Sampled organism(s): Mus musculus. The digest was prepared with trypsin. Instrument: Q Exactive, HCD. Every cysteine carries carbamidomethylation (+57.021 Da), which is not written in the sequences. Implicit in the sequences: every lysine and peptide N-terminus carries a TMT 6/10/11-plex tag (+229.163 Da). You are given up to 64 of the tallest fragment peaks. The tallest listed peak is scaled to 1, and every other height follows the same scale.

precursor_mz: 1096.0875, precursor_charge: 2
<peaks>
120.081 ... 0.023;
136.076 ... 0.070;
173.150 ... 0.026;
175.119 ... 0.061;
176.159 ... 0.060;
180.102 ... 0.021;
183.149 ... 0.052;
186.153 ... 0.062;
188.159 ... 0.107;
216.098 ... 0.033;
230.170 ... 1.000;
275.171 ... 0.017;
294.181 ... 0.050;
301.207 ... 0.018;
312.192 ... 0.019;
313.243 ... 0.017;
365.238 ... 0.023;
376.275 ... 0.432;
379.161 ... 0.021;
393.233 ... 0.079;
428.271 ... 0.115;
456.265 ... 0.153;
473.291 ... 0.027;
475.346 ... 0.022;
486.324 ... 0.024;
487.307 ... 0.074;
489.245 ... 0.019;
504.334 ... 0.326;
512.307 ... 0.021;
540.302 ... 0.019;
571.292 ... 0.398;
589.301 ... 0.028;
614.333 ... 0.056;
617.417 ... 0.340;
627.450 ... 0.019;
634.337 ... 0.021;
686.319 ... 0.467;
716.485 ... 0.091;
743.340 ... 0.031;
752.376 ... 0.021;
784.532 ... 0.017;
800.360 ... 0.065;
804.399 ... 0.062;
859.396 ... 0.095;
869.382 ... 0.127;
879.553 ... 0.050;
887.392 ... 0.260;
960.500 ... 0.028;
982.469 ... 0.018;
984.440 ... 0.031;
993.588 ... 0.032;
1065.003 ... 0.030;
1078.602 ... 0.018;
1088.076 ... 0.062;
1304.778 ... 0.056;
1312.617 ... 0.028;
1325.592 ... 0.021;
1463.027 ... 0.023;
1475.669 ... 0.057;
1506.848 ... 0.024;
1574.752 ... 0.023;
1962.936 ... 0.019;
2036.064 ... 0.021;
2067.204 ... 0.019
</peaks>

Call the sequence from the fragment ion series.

Neutral precursor mass: 2190.160 Da, from m/z 1096.0875 at charge 2+.

The y ladder begins at 19.018 (water plus a proton) and is read from the C-terminus:
y1 376.275: +357.257 = K(+229.16)
y2 504.334: +128.059 = Q
y3 617.417: +113.083 = L/I
y4 716.485: +99.068 = V
y5 879.553: +163.068 = Y
y6 993.588: +114.035 = N
y(n) 1304.778: +311.190 = a gap, not read here
What remains between the final y ion and the whole peptide (MH+)? 886.39 = a gap, not read here

b series | from N-terminus | start H+ (1.007):
b2 456.265: +455.258 = a gap that may be E + P, after taking off the terminal +229.16 (this step gives no order)
b3 571.292: +115.027 = D
b4 686.319: +115.027 = D
b5 743.340: +57.021 = G
b6 800.360: +57.020 = G
b7 887.392: +87.032 = S
b8 984.440: +97.048 = P
b(n) 1312.617: +328.177 = a gap, not read here
b(n) 1574.752: +262.135 = a gap that may be V + Y (this step gives no order)
MH+ less water exceeds the last b ion by 598.41, corresponding to a gap, not read here

Given the precursor mass, the b ion at 984.440 and the y ion at 993.588 break bonds that are 214.15 apart: a gap that may be L/I + T (this step gives no order)

Putting the steps together: <gap 455.258>DDGGSP<gap 214.15>NYVLQK. This is not a full sequence. Any L could be I.

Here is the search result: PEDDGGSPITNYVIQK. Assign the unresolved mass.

455.258: [TMT6plex]-PE, 455.258 by calculation
214.15: IT, 214.132 by calculation
Peptide mass: 2190.157 Da (calculated).

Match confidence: almost certain
Peak identities:
- immonium Y, 136.076
- TN internal, 216.098
- tag ion, 230.170
- PIT-18 internal, 294.181
- PIT internal, 312.192
- y1, 376.275
- TNY internal, 379.161
- a2, 428.271
- b2, 456.265
- y2-18, 486.324
- y2-17, 487.307
- y2, 504.334
- b3, 571.292
- PITNY internal, 589.301
- y3, 617.417
- b4, 686.319
- y4, 716.485
- b5, 743.340
- b6, 800.360
- a7, 859.396
- b7-18, 869.382
- y5, 879.553
- b7, 887.392
- b8, 984.440
- y6, 993.588
- y9, 1304.778
- b11, 1312.617
- b13, 1574.752